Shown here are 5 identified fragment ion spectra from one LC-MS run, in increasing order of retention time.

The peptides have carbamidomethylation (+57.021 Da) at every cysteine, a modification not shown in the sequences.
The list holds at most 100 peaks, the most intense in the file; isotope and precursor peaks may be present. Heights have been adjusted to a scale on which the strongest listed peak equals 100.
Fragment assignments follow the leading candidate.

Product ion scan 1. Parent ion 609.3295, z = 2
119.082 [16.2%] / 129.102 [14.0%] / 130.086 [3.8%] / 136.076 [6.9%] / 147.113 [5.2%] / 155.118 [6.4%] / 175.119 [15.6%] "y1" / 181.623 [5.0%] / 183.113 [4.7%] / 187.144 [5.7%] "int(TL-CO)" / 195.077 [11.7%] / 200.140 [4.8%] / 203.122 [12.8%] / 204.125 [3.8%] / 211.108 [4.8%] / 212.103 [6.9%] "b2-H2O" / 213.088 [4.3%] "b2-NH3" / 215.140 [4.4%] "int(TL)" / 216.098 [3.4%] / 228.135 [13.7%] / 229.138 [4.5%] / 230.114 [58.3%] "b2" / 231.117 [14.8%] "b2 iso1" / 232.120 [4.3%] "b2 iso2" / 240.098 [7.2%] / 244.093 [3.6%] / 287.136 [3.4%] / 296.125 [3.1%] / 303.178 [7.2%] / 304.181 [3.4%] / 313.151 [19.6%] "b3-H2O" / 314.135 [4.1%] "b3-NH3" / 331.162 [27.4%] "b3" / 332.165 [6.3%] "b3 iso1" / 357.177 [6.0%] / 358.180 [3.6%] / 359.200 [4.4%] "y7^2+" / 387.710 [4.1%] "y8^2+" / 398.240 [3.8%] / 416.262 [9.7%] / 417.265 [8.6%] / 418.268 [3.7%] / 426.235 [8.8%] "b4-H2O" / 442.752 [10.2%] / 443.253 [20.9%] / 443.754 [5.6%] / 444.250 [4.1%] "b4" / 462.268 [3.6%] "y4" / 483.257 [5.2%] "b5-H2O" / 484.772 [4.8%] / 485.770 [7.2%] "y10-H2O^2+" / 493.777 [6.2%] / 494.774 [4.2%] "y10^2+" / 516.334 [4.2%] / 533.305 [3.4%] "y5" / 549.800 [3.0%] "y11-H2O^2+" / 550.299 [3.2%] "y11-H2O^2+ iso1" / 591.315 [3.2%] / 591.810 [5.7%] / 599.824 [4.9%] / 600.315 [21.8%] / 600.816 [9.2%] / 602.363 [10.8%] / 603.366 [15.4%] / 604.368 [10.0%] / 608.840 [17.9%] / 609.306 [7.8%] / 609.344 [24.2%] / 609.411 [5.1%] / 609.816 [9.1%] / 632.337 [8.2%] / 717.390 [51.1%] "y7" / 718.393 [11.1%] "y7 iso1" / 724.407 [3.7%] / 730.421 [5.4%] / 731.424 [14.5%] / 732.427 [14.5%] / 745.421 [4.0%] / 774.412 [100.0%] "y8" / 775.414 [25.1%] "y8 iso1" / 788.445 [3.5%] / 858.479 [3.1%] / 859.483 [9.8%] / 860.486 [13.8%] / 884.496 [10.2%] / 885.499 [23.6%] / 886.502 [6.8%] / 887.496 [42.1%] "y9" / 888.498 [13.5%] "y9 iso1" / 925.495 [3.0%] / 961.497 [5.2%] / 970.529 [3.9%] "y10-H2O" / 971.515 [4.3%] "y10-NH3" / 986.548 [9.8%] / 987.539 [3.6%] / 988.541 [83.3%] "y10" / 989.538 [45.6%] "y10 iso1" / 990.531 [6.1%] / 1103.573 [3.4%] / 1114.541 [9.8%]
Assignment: TQTLGPSASVTR
Assignment confidence: 99%
Molecular formula: C50H88N16O19
Error: +2.7 ppm
Probable co-eluting peptide: LNEQQSVLQR, charge 2, m/z 607.83; its peaks: b2 228.135, y2 303.178, b3 357.177, y3 416.262, y5 602.363, y6 730.421, y7 858.479

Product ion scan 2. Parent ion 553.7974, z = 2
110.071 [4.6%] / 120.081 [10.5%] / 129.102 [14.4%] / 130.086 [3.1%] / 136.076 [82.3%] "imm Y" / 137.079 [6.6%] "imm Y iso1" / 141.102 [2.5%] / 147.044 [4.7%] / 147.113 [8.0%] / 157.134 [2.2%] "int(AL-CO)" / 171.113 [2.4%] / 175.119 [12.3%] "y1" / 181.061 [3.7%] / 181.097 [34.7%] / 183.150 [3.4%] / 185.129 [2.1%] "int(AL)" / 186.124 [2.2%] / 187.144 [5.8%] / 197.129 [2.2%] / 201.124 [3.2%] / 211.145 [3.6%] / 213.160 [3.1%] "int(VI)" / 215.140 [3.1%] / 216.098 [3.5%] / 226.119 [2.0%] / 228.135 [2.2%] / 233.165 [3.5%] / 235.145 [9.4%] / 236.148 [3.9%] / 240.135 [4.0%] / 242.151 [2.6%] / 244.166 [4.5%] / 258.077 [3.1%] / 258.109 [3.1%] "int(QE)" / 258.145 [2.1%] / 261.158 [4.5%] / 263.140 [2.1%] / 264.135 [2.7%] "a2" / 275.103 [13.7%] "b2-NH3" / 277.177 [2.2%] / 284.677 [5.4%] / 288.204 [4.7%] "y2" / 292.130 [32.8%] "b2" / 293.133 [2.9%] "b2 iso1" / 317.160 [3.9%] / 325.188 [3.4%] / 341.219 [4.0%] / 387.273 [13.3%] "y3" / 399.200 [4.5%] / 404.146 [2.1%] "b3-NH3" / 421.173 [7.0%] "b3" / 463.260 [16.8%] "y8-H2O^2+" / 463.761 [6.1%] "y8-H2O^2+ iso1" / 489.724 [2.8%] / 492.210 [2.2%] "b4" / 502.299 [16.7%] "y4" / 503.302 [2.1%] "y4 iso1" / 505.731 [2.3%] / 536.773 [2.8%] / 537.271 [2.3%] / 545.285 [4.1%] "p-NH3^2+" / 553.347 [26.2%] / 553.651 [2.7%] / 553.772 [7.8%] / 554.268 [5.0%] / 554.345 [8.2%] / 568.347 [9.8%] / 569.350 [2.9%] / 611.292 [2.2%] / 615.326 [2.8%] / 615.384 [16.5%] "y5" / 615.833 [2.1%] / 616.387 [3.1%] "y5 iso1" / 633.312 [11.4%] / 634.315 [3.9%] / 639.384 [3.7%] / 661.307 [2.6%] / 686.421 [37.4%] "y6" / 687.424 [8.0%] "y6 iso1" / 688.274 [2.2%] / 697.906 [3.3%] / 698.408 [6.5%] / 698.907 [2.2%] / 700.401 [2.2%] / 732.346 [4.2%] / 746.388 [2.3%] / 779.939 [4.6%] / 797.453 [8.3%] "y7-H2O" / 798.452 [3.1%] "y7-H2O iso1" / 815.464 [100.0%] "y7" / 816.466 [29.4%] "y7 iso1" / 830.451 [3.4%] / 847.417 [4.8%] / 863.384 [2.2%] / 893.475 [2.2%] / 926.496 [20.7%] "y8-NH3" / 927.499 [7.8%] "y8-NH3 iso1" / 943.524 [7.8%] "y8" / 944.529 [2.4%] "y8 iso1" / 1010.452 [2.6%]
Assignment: YQEALDVIR
Assignment confidence: 99%
Molecular formula: C49H79N13O16
Error: +3.1 ppm

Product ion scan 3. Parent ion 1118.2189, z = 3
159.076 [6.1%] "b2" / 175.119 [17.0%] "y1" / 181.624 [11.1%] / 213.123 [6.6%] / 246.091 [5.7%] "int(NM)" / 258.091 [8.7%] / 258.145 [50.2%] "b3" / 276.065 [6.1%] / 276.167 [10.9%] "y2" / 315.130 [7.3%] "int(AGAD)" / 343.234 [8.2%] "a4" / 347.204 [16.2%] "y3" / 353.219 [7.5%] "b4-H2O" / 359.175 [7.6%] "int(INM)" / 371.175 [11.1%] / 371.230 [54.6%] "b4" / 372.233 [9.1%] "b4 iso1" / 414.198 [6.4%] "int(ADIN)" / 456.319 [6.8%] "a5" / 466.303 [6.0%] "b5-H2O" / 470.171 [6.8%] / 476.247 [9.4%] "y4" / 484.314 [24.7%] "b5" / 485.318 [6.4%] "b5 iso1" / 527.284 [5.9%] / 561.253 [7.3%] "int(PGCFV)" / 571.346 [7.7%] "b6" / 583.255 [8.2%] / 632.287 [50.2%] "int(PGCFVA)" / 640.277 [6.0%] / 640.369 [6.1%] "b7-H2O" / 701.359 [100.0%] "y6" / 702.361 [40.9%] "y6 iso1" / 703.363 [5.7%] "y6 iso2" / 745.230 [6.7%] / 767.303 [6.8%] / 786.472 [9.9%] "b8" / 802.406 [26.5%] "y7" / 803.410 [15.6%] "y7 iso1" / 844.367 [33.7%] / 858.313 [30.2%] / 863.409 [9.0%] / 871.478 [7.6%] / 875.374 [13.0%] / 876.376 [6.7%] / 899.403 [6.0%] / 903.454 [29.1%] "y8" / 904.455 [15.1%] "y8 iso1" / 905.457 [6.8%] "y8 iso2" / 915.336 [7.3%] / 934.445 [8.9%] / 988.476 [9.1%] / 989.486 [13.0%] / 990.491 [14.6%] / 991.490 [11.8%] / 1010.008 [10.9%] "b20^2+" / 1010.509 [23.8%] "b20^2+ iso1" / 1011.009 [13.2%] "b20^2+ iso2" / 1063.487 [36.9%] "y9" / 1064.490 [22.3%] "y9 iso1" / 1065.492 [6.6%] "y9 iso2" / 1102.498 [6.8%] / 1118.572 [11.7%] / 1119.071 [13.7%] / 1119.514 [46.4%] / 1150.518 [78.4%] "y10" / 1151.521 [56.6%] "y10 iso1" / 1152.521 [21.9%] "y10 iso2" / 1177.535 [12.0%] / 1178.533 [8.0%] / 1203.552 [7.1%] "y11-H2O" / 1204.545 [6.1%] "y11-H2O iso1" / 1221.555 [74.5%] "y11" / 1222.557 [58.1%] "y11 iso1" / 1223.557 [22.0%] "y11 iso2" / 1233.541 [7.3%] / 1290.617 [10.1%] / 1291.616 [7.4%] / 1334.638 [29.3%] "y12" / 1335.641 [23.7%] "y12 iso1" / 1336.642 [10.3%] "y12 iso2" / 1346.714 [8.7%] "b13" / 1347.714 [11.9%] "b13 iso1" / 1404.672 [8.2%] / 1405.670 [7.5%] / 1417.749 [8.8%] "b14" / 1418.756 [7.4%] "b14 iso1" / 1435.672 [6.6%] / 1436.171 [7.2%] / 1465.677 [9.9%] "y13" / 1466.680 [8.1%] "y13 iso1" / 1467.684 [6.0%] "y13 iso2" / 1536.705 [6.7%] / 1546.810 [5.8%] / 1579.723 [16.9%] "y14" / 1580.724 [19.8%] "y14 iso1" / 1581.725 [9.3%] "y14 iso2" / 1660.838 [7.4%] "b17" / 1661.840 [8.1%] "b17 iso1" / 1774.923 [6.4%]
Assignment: SAVLISSKPGCFVAGADINMLASCTTPQEATR
Assignment confidence: 99%
Molecular formula: C141H234N40O48S3
Error: +2.6 ppm
From protein: Trifunctional enzyme subunit alpha, mitochondrial (Hadha, G3GXQ3)
Residues: 87-118
Organism: Cricetulus griseus

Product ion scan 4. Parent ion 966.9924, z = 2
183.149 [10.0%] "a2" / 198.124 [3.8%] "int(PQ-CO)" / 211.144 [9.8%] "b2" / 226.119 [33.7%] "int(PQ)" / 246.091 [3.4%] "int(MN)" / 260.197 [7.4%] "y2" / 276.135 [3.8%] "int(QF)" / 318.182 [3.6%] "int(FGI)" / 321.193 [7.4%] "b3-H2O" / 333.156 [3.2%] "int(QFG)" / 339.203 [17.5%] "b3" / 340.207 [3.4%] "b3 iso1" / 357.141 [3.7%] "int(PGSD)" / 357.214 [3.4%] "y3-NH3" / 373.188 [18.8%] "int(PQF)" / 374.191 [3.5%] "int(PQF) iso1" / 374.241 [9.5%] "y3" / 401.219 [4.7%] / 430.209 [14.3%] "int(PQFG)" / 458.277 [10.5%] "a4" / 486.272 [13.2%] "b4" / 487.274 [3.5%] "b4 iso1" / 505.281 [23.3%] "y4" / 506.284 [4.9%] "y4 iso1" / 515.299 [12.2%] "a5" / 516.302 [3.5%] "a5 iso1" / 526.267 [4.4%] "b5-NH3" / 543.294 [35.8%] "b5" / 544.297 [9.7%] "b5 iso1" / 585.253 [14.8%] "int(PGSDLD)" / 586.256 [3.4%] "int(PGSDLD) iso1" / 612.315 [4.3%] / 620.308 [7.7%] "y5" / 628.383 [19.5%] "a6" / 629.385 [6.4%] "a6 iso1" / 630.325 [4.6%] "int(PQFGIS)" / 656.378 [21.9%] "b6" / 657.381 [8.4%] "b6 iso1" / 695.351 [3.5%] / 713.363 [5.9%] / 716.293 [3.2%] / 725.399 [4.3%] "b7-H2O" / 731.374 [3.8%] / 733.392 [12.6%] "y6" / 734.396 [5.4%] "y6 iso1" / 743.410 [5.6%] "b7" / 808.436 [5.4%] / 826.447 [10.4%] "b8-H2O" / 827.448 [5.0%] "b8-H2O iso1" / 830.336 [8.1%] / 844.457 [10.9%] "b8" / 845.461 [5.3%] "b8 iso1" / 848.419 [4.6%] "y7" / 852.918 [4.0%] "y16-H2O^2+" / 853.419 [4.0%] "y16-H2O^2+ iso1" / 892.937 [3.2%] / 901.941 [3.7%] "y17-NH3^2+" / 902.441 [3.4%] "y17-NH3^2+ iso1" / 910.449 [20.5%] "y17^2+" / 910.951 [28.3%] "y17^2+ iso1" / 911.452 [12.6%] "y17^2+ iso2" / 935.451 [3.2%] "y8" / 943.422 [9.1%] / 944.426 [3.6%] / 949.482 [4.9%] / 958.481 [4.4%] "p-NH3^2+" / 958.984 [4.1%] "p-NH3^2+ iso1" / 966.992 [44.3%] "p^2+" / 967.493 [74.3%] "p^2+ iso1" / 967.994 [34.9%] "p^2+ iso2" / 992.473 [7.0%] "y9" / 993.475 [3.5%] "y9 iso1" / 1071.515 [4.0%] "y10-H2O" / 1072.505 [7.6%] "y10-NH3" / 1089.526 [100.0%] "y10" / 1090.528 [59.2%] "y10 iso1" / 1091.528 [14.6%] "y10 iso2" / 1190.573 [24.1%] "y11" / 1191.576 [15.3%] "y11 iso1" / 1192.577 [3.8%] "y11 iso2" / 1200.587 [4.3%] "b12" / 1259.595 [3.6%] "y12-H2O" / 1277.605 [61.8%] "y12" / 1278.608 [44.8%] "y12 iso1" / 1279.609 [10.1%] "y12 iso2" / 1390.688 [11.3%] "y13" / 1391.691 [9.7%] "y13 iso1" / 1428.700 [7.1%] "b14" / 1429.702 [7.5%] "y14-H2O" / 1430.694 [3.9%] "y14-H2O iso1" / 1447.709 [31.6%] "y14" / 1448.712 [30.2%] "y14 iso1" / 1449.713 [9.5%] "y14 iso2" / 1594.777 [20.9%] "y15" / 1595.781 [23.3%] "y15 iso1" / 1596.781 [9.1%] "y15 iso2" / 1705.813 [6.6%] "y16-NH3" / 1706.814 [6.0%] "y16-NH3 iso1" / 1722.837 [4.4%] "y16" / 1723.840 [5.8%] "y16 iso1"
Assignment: LPQFGISTPGSDLDMNIK
Assignment confidence: 99%
Molecular formula: C85H137N21O28S
Error: +2.1 ppm

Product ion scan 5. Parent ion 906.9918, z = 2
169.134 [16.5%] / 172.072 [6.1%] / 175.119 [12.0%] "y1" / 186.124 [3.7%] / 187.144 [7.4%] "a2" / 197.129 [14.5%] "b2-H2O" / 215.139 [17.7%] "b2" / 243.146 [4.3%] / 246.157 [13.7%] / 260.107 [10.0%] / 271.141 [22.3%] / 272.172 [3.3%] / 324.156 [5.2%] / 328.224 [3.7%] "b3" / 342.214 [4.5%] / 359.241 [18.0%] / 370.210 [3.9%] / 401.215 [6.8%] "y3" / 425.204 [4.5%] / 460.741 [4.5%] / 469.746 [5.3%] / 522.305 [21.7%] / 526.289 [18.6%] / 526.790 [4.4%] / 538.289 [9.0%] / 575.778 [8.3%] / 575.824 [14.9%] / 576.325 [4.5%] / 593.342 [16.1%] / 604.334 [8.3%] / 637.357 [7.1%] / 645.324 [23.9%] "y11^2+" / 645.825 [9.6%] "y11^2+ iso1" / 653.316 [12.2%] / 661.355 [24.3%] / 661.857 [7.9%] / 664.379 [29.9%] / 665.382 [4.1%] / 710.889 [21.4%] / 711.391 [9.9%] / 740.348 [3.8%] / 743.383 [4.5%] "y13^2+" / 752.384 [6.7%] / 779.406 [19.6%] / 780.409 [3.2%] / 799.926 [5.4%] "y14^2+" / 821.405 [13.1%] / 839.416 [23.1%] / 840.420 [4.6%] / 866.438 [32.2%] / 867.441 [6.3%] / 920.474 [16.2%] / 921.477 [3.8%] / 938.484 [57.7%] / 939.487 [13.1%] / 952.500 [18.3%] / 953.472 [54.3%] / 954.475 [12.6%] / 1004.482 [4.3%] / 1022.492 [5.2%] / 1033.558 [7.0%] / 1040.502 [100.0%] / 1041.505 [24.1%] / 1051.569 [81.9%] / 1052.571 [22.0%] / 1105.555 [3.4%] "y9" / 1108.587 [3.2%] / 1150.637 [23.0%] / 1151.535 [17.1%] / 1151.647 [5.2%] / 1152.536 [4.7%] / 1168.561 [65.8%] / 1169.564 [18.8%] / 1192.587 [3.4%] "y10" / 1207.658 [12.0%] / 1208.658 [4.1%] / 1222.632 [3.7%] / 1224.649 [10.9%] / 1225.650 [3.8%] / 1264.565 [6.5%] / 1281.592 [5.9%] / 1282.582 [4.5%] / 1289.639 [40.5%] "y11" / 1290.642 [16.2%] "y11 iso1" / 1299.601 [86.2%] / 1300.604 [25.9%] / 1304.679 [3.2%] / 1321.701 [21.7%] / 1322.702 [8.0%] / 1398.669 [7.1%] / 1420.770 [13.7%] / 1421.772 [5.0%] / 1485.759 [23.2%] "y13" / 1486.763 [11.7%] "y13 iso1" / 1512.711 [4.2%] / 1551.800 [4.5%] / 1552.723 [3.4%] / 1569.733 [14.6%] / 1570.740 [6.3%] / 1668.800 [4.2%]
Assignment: TLLPVPSFEDISIPER
Assignment confidence: 90%
Molecular formula: C83H133N19O26
Error: +1.2 ppm
From protein: Large ribosomal subunit protein uL16m (Mrpl16, A0A8C2LCG2)
Residues: 32-47
Organism: Cricetulus griseus
Probable co-eluting peptide: VPPETIDSVIVGNVMQSSSDAAYLAR, charge 3, m/z 907.13; its peaks: y2 246.157, y3 359.241, y4 522.305, y5 593.342, b6 637.357, y6 664.379, b7 752.384, y7 779.406, b8 839.416, y8 866.438, b9 938.484, y9 953.472, y10 1040.502, b10 1051.569, b11 1150.637, y11 1168.561, b12 1207.658, y12 1299.601, b13 1321.701, y13 1398.669, b14 1420.770, y14 1512.711, y15 1569.733, y16 1668.800

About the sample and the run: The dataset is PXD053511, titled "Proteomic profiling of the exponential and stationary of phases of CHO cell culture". The origin of the sample is Cricetulus griseus. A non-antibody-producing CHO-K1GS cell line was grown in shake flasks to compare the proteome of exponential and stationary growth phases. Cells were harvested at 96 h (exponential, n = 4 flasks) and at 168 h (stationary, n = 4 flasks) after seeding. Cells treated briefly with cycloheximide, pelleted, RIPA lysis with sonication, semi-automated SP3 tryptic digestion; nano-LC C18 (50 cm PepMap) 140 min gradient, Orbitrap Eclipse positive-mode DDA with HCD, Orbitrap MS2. Experimental condition: strain: CHO-K1GS (non-antibody producing); material: cell pellet; medium: CD FortiCHO with 4 mM L-glutamine; treatment: cycloheximide before harvest; dose: 100 µg/ml for 5 min; time: 96 h (exponential phase). Protease: trypsin. Instrument used: Orbitrap Eclipse. Fragmentation used: HCD.